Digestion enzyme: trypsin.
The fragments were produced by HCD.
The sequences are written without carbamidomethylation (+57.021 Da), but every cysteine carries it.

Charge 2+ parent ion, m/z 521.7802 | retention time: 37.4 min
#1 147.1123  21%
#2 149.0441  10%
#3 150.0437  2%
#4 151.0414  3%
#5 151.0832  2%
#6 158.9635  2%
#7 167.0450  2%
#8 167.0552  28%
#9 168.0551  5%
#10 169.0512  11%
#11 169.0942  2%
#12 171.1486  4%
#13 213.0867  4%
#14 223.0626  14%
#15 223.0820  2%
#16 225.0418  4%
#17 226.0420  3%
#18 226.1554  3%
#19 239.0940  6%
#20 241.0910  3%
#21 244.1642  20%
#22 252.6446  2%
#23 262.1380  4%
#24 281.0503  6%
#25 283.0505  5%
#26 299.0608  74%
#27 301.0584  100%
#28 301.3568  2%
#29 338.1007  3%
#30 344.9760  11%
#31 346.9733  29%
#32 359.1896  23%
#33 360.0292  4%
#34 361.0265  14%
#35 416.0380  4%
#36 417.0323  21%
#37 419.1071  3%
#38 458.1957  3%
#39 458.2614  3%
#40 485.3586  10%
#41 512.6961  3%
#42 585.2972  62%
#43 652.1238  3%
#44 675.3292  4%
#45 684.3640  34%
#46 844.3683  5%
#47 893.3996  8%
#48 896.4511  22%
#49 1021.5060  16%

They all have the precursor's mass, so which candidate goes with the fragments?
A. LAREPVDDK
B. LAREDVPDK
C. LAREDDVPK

Answer: B

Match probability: 0.99
Assignments:
y1	147.1123
y2	262.1380
y3	359.1896
y4	458.2614
b5	585.2972
b6	684.3640
b8	896.4511